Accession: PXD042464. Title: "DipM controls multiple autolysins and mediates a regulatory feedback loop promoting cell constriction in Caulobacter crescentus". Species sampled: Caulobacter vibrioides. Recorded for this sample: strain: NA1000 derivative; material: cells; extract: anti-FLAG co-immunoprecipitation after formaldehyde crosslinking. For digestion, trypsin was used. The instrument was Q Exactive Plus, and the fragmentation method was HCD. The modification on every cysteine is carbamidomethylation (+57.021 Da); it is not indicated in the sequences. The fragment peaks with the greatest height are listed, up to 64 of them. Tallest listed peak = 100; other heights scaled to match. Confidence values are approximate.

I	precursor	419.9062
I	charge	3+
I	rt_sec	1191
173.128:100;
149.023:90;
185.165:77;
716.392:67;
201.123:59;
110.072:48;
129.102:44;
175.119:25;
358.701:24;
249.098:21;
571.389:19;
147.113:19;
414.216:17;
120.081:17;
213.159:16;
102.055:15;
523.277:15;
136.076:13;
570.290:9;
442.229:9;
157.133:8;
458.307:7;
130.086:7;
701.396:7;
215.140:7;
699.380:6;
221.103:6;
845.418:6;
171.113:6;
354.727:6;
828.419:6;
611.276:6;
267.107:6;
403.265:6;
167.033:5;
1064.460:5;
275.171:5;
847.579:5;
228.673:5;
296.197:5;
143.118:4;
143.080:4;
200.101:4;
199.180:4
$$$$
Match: VLSLEPTDKQK (firm, 99%)
Molecular formula: C55H96N14O19; Monoisotopic mass: 1256.6976 Da; Error: -0.7 ppm; Bonds covered: 5 of 10; From protein: Tetratricopeptide repeat family protein (CCNA_01396, A0A0H3C996); Residues: 541-551; Species: Caulobacter vibrioides; Precursor neutral mass: 1256.697 Da; Residues the ladder does not order: V1-L2, S3-E5, P6-D8
Explained peaks: 102.055 = immonium E, 129.102 = y(1)-H2O, 130.086 = y(1)-NH3, 147.113 = y(1), 185.165 = a(2), 213.159 = b(2), 275.171 = y(2), 358.701 = y(6)²⁺, 403.265 = y(3), 414.216 = y(7)-H2O²⁺, 442.229 = int(PTDK), 523.277 = y(9)²⁺, 570.290 = int(PTDKQ), 716.392 = y(6)